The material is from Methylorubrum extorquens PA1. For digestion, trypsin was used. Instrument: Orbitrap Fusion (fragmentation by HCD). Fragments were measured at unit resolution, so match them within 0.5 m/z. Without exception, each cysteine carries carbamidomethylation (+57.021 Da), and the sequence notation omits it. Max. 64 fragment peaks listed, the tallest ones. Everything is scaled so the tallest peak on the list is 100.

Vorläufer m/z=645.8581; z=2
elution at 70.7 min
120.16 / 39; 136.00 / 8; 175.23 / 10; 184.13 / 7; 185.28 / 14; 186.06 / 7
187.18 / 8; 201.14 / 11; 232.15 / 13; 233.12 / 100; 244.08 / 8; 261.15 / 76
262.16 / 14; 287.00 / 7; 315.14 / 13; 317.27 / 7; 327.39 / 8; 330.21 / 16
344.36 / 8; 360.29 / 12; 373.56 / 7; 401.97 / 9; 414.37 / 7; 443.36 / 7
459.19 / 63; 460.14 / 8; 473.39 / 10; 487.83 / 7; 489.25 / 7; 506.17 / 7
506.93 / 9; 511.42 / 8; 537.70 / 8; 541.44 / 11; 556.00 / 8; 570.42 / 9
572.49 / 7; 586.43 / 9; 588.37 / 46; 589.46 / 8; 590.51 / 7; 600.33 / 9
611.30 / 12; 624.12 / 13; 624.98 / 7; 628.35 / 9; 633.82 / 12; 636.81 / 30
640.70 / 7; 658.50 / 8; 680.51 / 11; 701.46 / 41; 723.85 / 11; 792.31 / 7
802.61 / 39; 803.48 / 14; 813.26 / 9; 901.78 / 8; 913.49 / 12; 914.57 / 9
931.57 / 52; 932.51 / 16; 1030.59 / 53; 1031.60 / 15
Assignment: LFVETLEGGIGR
Estimated probability: 99%
Modified residues: none | Elemental formula: C58H95N15O18 | Theoretical neutral mass: 1289.6980 Da | Error: +2.9 ppm | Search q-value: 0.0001 | Observed mass: 1289.702 Da
Peak identities: 175.23 -> y1 | 232.15 -> y2 | 459.19 -> y5 | 588.37 -> y6 | 701.46 -> y7 | 802.61 -> y8 | 401.97 -> y8++ | 931.57 -> y9 | 1030.59 -> y10 | 261.15 -> b2 | 360.29 -> b3 | 489.25 -> b4 | 913.49 -> y9-H2O | 506.93 -> y10-H2O++ | 572.49 -> b5-H2O | 233.12 -> a2 | 636.81 -> prec-H2O++ | 120.16 -> F immonium | 460.14 -> y5 isotope | 589.46 -> y6 isotope | 803.48 -> y8 isotope | 914.57 -> y9-H2O isotope | 932.51 -> y9 isotope | 1031.60 -> y10 isotope